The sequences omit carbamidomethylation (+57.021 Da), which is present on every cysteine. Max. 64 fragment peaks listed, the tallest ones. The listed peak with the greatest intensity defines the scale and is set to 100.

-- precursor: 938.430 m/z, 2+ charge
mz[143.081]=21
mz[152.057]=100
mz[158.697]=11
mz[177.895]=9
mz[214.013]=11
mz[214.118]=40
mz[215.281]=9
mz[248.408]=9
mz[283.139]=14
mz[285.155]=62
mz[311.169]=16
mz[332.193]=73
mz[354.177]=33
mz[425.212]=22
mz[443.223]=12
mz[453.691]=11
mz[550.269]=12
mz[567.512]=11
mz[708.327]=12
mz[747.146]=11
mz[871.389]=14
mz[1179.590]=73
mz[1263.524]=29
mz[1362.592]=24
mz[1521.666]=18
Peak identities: y3 +GQK at 332.193 | y6 +GTW[Dioxidation] at 708.327 | y7 +Y at 871.389 | y10 +NDY at 1263.524 | y11 +V at 1362.592 | b2 +AA at 143.081 | b3 +A at 214.118 | b4 +A at 285.155 | b6 +AS at 443.223 | b6-H2O at 425.212
What it could be:
- AAAAASAVNDYYGTW[Dioxidation]GQK: 90%
Modifications: dioxidation on W15 | Calculated monoisotopic mass: 1874.8435 Da | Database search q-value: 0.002 | Protein: C3H1-type domain-containing protein (CELE_Y53G8AR.9, Q9N3F7) | Species: Caenorhabditis elegans

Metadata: Derived from Caenorhabditis elegans. Sample conditions: material: whole worm lysate, RNA bait pulldown; time: gravid adult; medium: NGM plates with E. coli HB101. Digestion of the proteins employed trypsin. Which instrument? Q Exactive. Where isotope peaks gave a fragment's charge, it was converted to its singly charged m/z.